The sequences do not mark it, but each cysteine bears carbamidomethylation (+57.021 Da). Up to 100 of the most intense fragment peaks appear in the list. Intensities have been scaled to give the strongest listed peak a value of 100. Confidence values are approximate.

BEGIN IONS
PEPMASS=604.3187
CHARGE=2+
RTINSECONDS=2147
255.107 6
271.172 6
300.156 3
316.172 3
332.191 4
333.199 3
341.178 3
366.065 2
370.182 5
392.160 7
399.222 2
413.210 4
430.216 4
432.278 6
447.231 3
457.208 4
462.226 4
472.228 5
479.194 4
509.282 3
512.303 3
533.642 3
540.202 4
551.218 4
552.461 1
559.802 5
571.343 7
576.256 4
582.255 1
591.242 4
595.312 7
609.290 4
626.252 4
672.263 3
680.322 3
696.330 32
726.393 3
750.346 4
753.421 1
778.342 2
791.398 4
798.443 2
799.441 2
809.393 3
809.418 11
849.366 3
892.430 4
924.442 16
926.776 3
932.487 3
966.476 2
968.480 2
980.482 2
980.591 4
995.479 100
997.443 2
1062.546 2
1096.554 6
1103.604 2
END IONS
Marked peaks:
300.16  int. ADI
332.19  y3
399.22  b4
512.30  b5
595.31  precursor-H2O 2+
609.29  y5
696.33  y6
791.40  y7-H2O
809.42  y7
924.44  y8
995.48  y9
Best candidate: LVADISYNNAK 99%
Modified residues: none; Elemental formula: C53H86N14O18; Calculated monoisotopic mass: 1206.6245 Da; Error: -1.3 ppm; Matched intensity: 53%; Backbone bonds with an ion: 6 of 10; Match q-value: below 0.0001; Source protein: Uronate isomerase (uxaC, A5FC03); Location: 452-462; Protein's organism: Flavobacterium johnsoniae; Observed mass: 1206.623 Da

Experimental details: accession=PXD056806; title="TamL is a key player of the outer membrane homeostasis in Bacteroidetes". Organism: Flavobacterium johnsoniae. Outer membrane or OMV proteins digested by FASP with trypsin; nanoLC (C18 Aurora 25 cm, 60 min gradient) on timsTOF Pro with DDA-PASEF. Sample details: medium: CYE medium. Digestion protease: trypsin. The peptides were measured on timsTOF Pro.